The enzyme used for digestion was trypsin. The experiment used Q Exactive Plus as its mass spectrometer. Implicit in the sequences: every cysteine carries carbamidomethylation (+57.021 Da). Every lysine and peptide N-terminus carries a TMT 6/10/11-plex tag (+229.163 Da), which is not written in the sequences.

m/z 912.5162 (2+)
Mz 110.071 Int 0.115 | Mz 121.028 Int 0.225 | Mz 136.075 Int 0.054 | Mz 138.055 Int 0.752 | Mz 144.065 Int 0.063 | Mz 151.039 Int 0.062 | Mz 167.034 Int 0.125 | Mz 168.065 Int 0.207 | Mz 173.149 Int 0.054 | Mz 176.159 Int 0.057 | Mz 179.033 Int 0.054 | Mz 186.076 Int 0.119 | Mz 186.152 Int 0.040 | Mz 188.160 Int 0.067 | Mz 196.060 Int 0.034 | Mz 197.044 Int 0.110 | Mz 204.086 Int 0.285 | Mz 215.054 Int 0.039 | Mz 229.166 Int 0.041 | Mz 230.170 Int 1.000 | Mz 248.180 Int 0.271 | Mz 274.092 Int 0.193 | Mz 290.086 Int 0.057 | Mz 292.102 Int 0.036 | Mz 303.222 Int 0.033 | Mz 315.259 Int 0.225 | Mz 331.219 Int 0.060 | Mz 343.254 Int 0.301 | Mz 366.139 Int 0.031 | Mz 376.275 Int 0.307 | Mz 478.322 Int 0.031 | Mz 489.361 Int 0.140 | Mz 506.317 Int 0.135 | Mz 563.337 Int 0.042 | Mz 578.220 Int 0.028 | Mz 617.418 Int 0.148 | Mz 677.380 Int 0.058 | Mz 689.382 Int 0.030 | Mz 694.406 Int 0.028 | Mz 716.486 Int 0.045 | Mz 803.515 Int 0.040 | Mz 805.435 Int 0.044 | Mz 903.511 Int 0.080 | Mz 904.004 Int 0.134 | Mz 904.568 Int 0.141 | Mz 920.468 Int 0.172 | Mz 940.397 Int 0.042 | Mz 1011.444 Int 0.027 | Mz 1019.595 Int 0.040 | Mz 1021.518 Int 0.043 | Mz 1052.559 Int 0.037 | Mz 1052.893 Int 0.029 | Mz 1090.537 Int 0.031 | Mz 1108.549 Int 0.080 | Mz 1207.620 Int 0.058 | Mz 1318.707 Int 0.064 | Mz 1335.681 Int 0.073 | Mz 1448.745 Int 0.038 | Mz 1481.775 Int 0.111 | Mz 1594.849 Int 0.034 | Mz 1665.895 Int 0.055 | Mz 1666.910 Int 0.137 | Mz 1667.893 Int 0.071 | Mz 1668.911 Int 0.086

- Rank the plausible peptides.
  IYGNQDTSVQLK - firm, 99%

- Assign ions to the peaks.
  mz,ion
136.075,imm. Y
230.170,tag ion
315.259,a1
343.254,b1
376.275,y1
478.322,a2
489.361,y2
506.317,b2
563.337,b3
617.418,y3
677.380,b4
716.486,y4
803.515,y5
805.435,b5
903.511,p-H2O++
904.004,p-NH3++
904.568,y6
920.468,b6
1019.595,y7
1021.518,b7
1090.537,b8-H2O
1108.549,b8
1207.620,b9
1318.707,y10
1335.681,b10
1448.745,b11
1481.775,y11

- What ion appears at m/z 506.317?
  m/z 506.317 is identified as b2, representing the first 2 residues (IY), charge 1+.